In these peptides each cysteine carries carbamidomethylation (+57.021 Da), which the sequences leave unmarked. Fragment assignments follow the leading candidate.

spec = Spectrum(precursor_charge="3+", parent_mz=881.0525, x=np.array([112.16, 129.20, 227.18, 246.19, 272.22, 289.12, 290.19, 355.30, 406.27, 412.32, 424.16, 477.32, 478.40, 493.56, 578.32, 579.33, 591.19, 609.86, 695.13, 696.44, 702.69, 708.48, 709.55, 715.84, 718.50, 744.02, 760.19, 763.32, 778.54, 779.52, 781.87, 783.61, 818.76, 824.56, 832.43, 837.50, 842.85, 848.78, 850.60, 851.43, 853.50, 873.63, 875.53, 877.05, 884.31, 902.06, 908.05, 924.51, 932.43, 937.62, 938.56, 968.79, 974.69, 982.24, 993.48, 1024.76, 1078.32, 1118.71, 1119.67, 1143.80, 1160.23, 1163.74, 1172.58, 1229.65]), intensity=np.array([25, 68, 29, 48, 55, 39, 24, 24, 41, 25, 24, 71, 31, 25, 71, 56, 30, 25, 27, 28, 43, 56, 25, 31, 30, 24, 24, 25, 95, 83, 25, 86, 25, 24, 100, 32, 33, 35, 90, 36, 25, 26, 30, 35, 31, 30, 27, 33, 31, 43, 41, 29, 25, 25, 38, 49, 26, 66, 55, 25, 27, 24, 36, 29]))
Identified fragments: y_2 at 246.19 | y_3 at 406.27 | y_4 at 477.32 | y_4 isotope at 478.40 | b_5 at 493.56 | y_5 at 578.32 | b_7 at 708.48 | b_7 isotope at 709.55 | y_7 at 778.54 | b_16²⁺ at 781.87 | prec-H3PO4³⁺ at 848.78 | b_9 at 850.60 | b_9 isotope at 851.43 | prec-H2O³⁺ at 875.53 | b_10 at 937.62 | y_9-H2O at 974.69 | b_23²⁺ at 1118.71
Hits: {"KGGSYSQAASS(+79.97)DSAQGSDVSLTACKV": "35%", "KGGSYSQAASSDS(+79.97)AQGSDVSLTACKV": "30%", "KGGSYSQAAS(+79.97)SDSAQGSDVSLTACKV": "20%", "KGGSYSQAASSDSAQGS(+79.97)DVSLTACKV": "10%"}
Same sequence; the site is what is uncertain.

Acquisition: Species: Homo sapiens. Data were collected on Orbitrap Fusion Lumos. Low-resolution MS/MS; allow 0.5 m/z on fragment masses.